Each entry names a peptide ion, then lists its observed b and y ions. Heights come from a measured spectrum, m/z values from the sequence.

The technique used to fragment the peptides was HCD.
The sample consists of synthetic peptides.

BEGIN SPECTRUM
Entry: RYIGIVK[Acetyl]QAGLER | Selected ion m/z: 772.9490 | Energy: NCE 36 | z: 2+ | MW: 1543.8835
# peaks
1388.790  85 <y12>
1370.779  41 <b12>
1225.726  53 <y11>
1128.652  34 <b10>
1112.642  65 <y10>
1071.631  11 <b9>
1000.594  12 <b8>
942.537  41 <y8>
872.535  25 <b7>
843.468  29 <y7>
702.430  55 <b6>
673.363  8 <y6>
603.361  25 <b5>
545.304  12 <y5>
536.319  19 <b9++>
474.267  8 <y4>
320.172  7 <b2>
175.119  100 <y1>
END SPECTRUM

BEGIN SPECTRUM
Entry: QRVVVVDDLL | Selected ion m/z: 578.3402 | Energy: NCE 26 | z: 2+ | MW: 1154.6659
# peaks
1024.579  20 <b9>
911.495  100 <b8>
796.468  9 <b7>
681.441  18 <b6>
582.372  26 <b5>
574.308  1 <y5>
512.793  15 <b9++>
483.304  9 <b4>
475.240  1 <y4>
456.251  44 <b8++>
398.737  5 <b7++>
384.235  1 <b3>
341.224  6 <b6++>
291.690  2 <b5++>
245.186  10 <y2>
132.102  9 <y1>
END SPECTRUM

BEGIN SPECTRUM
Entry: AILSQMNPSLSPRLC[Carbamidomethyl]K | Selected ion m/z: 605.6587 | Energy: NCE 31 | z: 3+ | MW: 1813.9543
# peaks
1302.666  12 <y11>
1171.625  22 <y10>
1057.582  100 <y9>
1055.555  4 <b10>
960.530  17 <y8>
873.497  15 <y7>
834.932  4 <b15++>
815.924  44 <y14++>
760.413  45 <y6>
759.382  68 <y13++>
715.866  21 <y12++>
673.381  28 <y5>
651.836  35 <y11++>
586.316  35 <y10++>
529.295  74 <y9++>
307.143  6 <y2>
298.213  14 <b3>
185.128  76 <b2>
147.113  45 <y1>
END SPECTRUM

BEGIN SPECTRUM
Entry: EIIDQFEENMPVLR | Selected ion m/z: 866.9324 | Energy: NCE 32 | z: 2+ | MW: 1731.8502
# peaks
1490.731  15 <y12>
1377.647  52 <y11>
1262.620  23 <y10>
1249.541  1 <b10>
1134.561  71 <y9>
1004.457  2 <b8>
987.493  74 <y8>
858.450  51 <y7>
729.408  34 <y6>
631.814  1 <y10++>
615.365  23 <y5>
599.304  4 <b5>
484.324  100 <y4>
471.245  7 <b4>
387.271  6 <y3>
356.218  8 <b3>
288.203  18 <y2>
243.134  76 <b2>
175.119  35 <y1>
END SPECTRUM

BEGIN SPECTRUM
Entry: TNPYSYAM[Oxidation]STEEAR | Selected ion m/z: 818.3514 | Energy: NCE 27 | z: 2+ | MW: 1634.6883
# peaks
1420.605  13 <y12>
1323.552  5 <y11>
1160.489  25 <y10>
1073.457  14 <y9>
910.393  17 <y8>
839.356  10 <y7>
767.828  2 <y13++>
710.806  100 <y12++>
692.321  8 <y6>
662.280  2 <y11++>
605.289  2 <y5>
563.246  1 <b5>
504.241  2 <y4>
476.214  2 <b4>
375.199  2 <y3>
313.151  3 <b3>
246.156  4 <y2>
216.098  13 <b2>
175.119  2 <y1>
END SPECTRUM

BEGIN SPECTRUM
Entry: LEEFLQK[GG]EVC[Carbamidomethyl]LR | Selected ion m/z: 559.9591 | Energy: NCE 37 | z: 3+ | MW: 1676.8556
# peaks
1306.694  4 <y9>
1159.625  20 <y8>
1046.541  46 <y7>
918.483  75 <y6>
760.388  3 <b6>
676.345  100 <y5>
653.850  2 <y9++>
632.329  2 <b5>
580.316  7 <y8++>
547.302  73 <y4>
523.774  5 <y7++>
519.245  9 <b4>
459.745  7 <y6++>
448.234  61 <y3>
372.177  24 <b3>
288.203  13 <y2>
243.134  46 <b2>
175.119  22 <y1>
END SPECTRUM

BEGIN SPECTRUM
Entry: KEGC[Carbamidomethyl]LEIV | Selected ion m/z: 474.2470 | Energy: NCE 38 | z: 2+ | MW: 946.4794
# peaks
830.408  9 <b7>
717.324  88 <b6>
588.281  55 <b5>
475.197  62 <b4>
315.166  10 <b3>
258.145  20 <b2>
231.170  35 <y2>
118.086  100 <y1>
END SPECTRUM

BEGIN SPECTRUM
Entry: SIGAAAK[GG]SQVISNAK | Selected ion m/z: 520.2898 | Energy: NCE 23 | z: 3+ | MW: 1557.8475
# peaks
1088.606  2 <y9>
928.485  1 <b9>
846.468  7 <y8>
759.436  2 <y7>
679.873  100 <y13++>
671.360  5 <b13++>
651.362  5 <y12++>
631.377  7 <y6>
615.844  12 <y11++>
580.325  9 <y10++>
544.807  3 <y9++>
532.309  9 <y5>
514.280  7 <b10++>
419.225  7 <y4>
400.219  2 <b5>
332.193  1 <y3>
329.182  2 <b4>
258.145  3 <b3>
201.123  15 <b2>
147.113  1 <y1>
END SPECTRUM

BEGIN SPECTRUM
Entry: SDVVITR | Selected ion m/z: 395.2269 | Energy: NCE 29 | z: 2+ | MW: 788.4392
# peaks
702.414  9 <y6>
587.388  56 <y5>
488.319  100 <y4>
389.251  64 <y3>
302.135  23 <b3>
276.167  10 <y2>
203.066  30 <b2>
175.119  15 <y1>
END SPECTRUM

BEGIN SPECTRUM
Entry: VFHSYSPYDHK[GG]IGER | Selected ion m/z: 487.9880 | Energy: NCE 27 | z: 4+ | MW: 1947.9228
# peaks
1131.554  1 <y8>
968.491  4 <y7>
853.464  4 <y6>
783.371  15 <y12++>
739.855  2 <y11++>
721.330  14 <b6>
716.405  7 <y5>
658.323  13 <y10++>
634.298  7 <b5>
617.292  25 <y14+++>
614.807  100 <y9++>
592.278  1 <b14+++>
568.269  14 <y13+++>
566.281  34 <y8++>
549.263  1 <b13+++>
530.256  3 <b12+++>
484.749  15 <y7++>
474.267  13 <y4>
471.235  6 <b4>
439.218  4 <y10+++>
427.236  12 <y6++>
410.207  38 <y9+++>
409.695  4 <b7++>
384.203  6 <b3>
361.183  15 <y3>
304.162  6 <y2>
247.144  2 <b2>
175.119  5 <y1>
END SPECTRUM

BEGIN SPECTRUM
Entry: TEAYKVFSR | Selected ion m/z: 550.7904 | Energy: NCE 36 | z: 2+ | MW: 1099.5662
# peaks
999.526  7 <y8>
870.483  100 <y7>
799.446  67 <y6>
692.361  4 <b6>
636.383  93 <y5>
508.288  91 <y4>
500.267  11 <y8++>
465.198  3 <b4>
435.745  24 <y7++>
409.219  41 <y3>
400.227  10 <y6++>
318.695  14 <y5++>
302.135  54 <b3>
262.151  7 <y2>
231.098  99 <b2>
175.119  15 <y1>
END SPECTRUM

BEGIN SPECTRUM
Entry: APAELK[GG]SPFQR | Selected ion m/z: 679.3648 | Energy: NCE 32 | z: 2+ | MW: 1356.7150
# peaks
1286.685  5 <y10>
1189.632  59 <y9>
1118.595  50 <y8>
989.553  58 <y7>
876.469  80 <y6>
811.431  5 <b7>
724.399  11 <b6>
643.846  58 <y10++>
634.331  100 <y5>
595.320  4 <y9++>
559.801  2 <y8++>
547.299  50 <y4>
495.280  6 <y7++>
482.261  10 <b5>
450.246  3 <y3>
438.738  5 <y6++>
406.219  1 <b7++>
369.177  28 <b4>
303.178  5 <y2>
240.134  17 <b3>
175.119  14 <y1>
169.097  37 <b2>
END SPECTRUM

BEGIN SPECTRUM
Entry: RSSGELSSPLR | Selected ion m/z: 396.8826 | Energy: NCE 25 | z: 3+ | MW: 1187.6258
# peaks
804.385  1 <b8>
717.353  4 <b7>
672.404  5 <y6>
630.321  24 <b6>
559.320  53 <y5>
517.237  100 <b5>
472.288  31 <y4>
388.194  15 <b4>
385.256  39 <y3>
359.180  5 <b7++>
331.172  3 <b3>
288.203  3 <y2>
280.164  2 <y5++>
259.122  3 <b5++>
244.140  1 <b2>
236.648  4 <y4++>
193.132  11 <y3++>
175.119  6 <y1>
END SPECTRUM